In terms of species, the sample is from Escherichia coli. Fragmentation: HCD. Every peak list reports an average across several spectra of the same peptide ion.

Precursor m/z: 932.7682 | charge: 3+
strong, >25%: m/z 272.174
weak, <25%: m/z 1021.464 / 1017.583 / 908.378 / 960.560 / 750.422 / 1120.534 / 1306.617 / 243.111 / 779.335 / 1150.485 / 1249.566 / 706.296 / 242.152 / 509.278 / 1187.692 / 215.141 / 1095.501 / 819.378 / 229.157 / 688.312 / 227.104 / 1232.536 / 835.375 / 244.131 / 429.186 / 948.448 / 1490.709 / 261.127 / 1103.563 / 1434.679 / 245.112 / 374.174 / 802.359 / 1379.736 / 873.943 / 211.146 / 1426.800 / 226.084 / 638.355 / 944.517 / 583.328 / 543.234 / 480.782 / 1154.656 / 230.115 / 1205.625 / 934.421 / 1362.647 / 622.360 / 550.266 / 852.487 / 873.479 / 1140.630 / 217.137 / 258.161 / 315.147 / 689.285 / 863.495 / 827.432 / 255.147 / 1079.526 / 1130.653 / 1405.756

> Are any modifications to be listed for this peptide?
Nope.

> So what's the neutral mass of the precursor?
The m/z less the proton mass (1.00728), all multiplied by 3, is 2795.283 Da.

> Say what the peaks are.
ion	m/z
y2+	272.174
y8+	1021.464
y7+	908.378
y9+	1120.534
y10+	1306.617
b2+	243.111
y6+	779.335
b9+	1150.485
b10+	1249.566
b5+	706.296
internal-LQ	242.152
b6+	819.378
b10-NH3+	1232.536
b3+	429.186
b12+	1490.709
y11+	1434.679
b6-NH3+	802.359
b2-NH3+	226.084
b4+	543.234
b7+	934.421
b11+	1362.647
y4+	550.266
internal-QW	315.147
b5-NH3+	689.285
y2-NH3+	255.147

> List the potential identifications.
NQWNYLDTDVLQWVLENDYDPR
Match probability: 0.99

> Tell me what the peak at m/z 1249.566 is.
Ion b10+ is the peak at m/z 1249.566: the first 10 residues (NQWNYLDTDV), charge 1+.

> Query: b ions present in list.
b2, b3, b4, b5, b6, b7, b9, b10, b11 and b12.